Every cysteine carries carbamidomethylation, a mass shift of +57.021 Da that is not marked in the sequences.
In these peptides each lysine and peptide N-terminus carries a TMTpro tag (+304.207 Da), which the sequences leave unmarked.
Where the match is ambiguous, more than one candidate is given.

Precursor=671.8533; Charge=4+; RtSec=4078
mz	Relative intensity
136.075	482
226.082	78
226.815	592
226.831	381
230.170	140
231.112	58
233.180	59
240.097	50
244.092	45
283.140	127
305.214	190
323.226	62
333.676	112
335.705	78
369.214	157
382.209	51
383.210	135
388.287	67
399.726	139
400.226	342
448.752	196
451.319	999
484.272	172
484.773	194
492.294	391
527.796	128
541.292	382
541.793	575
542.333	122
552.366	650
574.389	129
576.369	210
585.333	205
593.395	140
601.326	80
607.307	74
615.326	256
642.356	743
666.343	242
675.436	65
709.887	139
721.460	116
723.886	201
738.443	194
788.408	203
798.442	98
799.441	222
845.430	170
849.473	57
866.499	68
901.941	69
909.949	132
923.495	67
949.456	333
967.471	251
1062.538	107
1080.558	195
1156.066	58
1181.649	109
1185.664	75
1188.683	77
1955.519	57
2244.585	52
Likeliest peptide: MKDWNYENEQWTK
Estimated confidence: 99%
Explained intensity: 38%
Bonds covered: 10 of 12
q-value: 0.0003
Precursor neutral mass: 2683.384 Da
Identified fragments: 451.319 -> y(1), 552.366 -> y(2), 738.443 -> y(3), 866.499 -> y(4), 492.294 -> b(3)^2, 585.333 -> b(4)^2, 642.356 -> b(5)^2, 723.886 -> b(6)^2, 788.408 -> b(7)^2, 845.430 -> b(8)^2, 909.949 -> b(9)^2, 849.473 -> y(4)-NH3, 136.075 -> imm Y, 305.214 -> whole tag

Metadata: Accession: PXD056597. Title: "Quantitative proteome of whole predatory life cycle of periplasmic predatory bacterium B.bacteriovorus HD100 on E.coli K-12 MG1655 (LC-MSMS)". Taxonomy: Bdellovibrio bacteriovorus HD100. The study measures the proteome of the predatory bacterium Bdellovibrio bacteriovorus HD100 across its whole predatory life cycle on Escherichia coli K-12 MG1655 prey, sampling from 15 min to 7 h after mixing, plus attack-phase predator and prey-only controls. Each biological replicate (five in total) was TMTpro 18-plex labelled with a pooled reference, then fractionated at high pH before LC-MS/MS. Conditions of this sample: strain: HD100 and K-12 MG1655; material: cell pellet; genotype: wild type; medium: Ca/HEPES buffer. Proteins were digested with trypsin. The mass spectrometer was Orbitrap Fusion Lumos.